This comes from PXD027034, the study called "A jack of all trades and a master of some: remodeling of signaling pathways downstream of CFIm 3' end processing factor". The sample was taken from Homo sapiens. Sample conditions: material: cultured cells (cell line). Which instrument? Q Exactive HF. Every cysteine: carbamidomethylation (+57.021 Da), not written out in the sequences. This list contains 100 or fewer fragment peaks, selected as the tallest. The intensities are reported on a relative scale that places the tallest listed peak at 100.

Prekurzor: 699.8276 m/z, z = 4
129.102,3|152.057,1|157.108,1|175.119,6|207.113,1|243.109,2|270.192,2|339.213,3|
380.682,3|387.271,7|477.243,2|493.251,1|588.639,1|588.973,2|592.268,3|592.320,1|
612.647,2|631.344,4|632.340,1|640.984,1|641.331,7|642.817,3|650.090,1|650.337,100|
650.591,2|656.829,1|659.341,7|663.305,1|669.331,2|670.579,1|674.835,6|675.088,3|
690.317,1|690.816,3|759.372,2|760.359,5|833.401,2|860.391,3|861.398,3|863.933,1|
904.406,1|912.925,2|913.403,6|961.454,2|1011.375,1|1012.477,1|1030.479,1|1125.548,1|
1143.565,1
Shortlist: no reliable match
Observed mass: 2795.281 Da